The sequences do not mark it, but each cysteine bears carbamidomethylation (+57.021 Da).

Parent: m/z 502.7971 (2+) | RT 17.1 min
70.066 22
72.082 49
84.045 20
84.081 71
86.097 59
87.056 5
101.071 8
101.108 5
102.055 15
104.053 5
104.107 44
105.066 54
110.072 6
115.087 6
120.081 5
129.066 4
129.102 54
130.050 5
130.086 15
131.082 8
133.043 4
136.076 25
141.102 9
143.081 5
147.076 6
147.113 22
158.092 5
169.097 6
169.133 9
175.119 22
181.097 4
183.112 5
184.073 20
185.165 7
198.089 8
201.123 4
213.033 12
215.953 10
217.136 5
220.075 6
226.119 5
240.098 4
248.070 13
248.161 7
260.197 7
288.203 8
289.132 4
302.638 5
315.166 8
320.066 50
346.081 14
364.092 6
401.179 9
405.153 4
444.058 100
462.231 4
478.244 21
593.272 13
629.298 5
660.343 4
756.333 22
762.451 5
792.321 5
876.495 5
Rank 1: KNFQQVIK (near certain)
PTMs: none | Matched intensity: 35% | Cleavages seen: 4 of 7 | From protein: alanine transaminase (EmuJ_000317500, A0A068XV98) | Species: Echinococcus multilocularis | Measured neutral mass: 1003.580 Da | Order taken from the database: F3-V6
Peak identities:
70.066 22 ?
72.082 49 Imm-V
84.045 20 Imm-Q-NH3
84.081 71 Imm-K-NH3
86.097 59 Imm-L/I
87.056 5 Imm-N
101.071 8 Imm-Q
101.108 5 a1
102.055 15 ?
104.053 5 ?
104.107 44 ?
105.066 54 ?
110.072 6 ?
115.087 6 ?
120.081 5 Imm-F
129.066 4 ?
129.102 54 y1-H2O
130.050 5 ?
130.086 15 y1-NH3
131.082 8 ?
133.043 4 ?
136.076 25 ?
141.102 9 ?
143.081 5 ?
147.076 6 ?
147.113 22 y1
158.092 5 ?
169.097 6 ?
169.133 9 ?
175.119 22 ?
181.097 4 ?
183.112 5 ?
184.073 20 ?
185.165 7 ?
198.089 8 ?
201.123 4 ?
213.033 12 ?
215.953 10 ?
217.136 5 ?
220.075 6 ?
226.119 5 b2-NH3
240.098 4 ?
248.070 13 ?
248.161 7 ?
260.197 7 y2
288.203 8 ?
289.132 4 ?
302.638 5 ?
315.166 8 ?
320.066 50 ?
346.081 14 ?
364.092 6 ?
401.179 9 ?
405.153 4 ?
444.058 100 ?
462.231 4 ?
478.244 21 ?
593.272 13 ?
629.298 5 b5-NH3
660.343 4 ?
756.333 22 ?
762.451 5 y6
792.321 5 ?
876.495 5 y7

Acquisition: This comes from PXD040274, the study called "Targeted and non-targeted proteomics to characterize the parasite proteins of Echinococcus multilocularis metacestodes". The origin of the sample is Echinococcus multilocularis. The sample: material: metacestode vesicle tissue; method: nanoLC C18, Q Exactive, data-dependent label-free. The peptides come from proteins digested with trypsin. Fragment ions were generated by HCD.